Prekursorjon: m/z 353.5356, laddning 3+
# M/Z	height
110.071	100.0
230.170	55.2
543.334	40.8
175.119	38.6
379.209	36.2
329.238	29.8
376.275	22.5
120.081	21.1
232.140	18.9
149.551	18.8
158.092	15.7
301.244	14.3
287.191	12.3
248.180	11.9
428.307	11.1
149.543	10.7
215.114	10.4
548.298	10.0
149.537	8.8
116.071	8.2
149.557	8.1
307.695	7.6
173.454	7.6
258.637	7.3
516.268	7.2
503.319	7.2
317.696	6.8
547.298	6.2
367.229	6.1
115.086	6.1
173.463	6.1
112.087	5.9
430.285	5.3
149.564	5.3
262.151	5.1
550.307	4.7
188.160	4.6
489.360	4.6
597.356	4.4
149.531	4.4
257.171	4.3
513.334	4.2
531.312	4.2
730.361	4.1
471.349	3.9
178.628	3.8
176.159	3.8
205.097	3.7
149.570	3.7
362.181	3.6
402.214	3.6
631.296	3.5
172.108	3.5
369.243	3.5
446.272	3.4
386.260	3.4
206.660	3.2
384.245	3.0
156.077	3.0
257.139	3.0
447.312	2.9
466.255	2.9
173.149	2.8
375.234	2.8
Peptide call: (+229.16)-VVDHFGR - almost certain
Mods: a TMT 6/10/11-plex tag on the N-terminus; Calculated monoisotopic mass: 1057.5872 Da; Intensity explained: 61%; Species: Homo sapiens; Neutral mass: 1057.585 Da; Order taken from the database: none
Peak labels: 110.071 (Imm-H), 112.087 (Imm-R-NH3), 120.081 (Imm-F), 158.092 (y1-NH3), 175.119 (y1), 205.097 (int(FG)), 215.114 (y2-NH3), 230.170 (intact tag), 232.140 (y2), 258.637 (y4++), 301.244 (a1), 329.238 (b1), 362.181 (y3-NH3), 379.209 (y3), 428.307 (b2), 516.268 (y4), 543.334 (b3), 631.296 (y5), 730.361 (y6)

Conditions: Source species: Homo sapiens. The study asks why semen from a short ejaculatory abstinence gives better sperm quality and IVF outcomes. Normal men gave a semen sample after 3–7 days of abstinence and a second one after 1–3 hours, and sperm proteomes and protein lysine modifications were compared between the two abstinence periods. Conditions of this sample: material: sperm from semen; clinical group: normal. Digest: trypsin. How were the spectra acquired? On Orbitrap Fusion, using HCD.